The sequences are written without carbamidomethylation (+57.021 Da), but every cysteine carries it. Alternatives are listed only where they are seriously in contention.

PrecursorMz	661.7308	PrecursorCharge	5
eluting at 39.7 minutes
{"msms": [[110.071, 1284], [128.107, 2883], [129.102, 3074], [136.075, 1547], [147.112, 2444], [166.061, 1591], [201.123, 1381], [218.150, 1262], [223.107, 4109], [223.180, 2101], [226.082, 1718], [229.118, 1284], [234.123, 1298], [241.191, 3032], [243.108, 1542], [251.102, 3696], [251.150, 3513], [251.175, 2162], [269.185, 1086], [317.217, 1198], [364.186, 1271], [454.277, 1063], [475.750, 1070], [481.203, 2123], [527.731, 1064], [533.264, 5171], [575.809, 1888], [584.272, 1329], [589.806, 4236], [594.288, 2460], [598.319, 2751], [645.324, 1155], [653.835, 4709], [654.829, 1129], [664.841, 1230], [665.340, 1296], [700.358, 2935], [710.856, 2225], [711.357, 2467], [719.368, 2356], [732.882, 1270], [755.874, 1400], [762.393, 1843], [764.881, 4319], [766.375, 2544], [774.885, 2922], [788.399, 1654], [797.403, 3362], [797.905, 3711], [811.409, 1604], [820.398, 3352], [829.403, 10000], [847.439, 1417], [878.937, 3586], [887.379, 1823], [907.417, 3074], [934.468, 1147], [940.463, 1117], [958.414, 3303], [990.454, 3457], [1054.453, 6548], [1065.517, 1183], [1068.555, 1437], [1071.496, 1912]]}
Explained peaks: immonium H (110.071), y1-H2O (129.102), immonium Y (136.075), y1 (147.112), y2-NH3 (201.123), y2 (218.150), internal DI (229.118), internal QN (243.108), b2 (251.150), y3 (317.217), y4 (454.277), b8²⁺ (475.750), b4 (481.203), b9²⁺ (533.264), b10²⁺ (589.806), b5 (594.288), b11-NH3²⁺ (645.324), b11²⁺ (653.835), y11²⁺ (664.841), y11²⁺ iso1 (665.340), y12²⁺ (700.358), b12²⁺ (710.856), b12²⁺ iso1 (711.357), y13-CH4SO²⁺ (732.882), y13-H2O²⁺ (755.874), y13²⁺ (764.881), b13-NH3²⁺ (766.375), b13²⁺ (774.885), y14-CH4SO²⁺ (797.403), y14-CH4SO²⁺ iso1 (797.905), y14-H2O²⁺ (820.398), y14²⁺ (829.403), y15²⁺ (878.937), y8 (940.463), b9 (1065.517), y9 (1068.555)
Suggested sequence: IHDDIKVEDIQNQVEEALM(+15.99)KEGHYHVAK, 0.99
PTMs: oxidation on M19 | Chemical formula: C143H226N40O48S | Precursor error: -0.5 ppm | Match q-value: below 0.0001 | Neutral mass: 3303.618 Da | Stretches of unproven order: I1-H2, K6-E8, L18-M19, E21-Y24

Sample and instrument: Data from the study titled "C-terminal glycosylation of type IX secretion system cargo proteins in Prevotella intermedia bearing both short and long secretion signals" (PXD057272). In terms of species, the sample is from Prevotella intermedia ATCC 25611 = DSM 20706. Conditions of this sample: strain: ATCC 25611; medium: brain-heart infusion and tryptic soy broth with hemin, vitamin K and cysteine; time: 24 h growth. Proteolysis was carried out with trypsin. Instrument for these spectra: Orbitrap Fusion Lumos.